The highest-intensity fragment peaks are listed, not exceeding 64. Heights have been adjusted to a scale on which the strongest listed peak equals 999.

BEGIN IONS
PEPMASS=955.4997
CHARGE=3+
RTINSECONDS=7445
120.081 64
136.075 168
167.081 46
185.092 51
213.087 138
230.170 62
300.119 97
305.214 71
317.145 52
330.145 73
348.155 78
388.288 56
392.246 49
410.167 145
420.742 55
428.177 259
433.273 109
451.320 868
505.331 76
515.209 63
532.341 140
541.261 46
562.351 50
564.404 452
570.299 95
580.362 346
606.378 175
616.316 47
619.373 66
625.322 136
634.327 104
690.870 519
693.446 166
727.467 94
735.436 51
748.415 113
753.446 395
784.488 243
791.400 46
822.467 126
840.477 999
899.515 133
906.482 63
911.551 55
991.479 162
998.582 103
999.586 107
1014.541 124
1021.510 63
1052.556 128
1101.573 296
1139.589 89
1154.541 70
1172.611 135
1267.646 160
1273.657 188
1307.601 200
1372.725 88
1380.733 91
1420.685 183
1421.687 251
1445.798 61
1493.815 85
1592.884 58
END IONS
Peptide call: [TMTpro]-QVSEGTDNGDLPSYVSAFIEK[TMTpro], probability 0.99
Mods: a TMTpro tag on the N-terminus and a TMTpro tag on K21; Intensity explained: 34%; Backbone bonds with an ion: 13 of 20; Protein match: RAD50-interacting protein 1 (RINT1, Q6NUQ1); Position in protein: 42-62; Protein's organism: Homo sapiens; Stretches of unproven order: G5-T6, N8-D10, P12-V15, A17-F18
Explained peaks:
y1	451.32
y2	580.36
y3	693.45
y5	911.55
y6	998.58
b1	433.27
b2	532.34
b3	619.37
b4	748.42
b6	906.48
b7	1021.51
b10	1307.60
b11	1420.69
y2-H2O	562.35
int PSY-H2O	330.15
int PSY	348.16
immonium F	120.08
immonium Y	136.08
whole tag	305.21
y6 iso1	999.59
b11 iso1	1421.69

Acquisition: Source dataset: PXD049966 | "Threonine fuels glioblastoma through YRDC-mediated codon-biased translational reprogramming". The sample material stems from Homo sapiens. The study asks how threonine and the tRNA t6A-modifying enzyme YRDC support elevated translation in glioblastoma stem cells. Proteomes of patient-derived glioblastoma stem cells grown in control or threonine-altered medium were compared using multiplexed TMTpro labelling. Recorded for this sample: strain: GSC456; material: glioblastoma stem cells; health: glioblastoma; fraction: 04. Protease for the digest: trypsin. The fragmentation method was HCD, and the measurements were made on Orbitrap Fusion Lumos.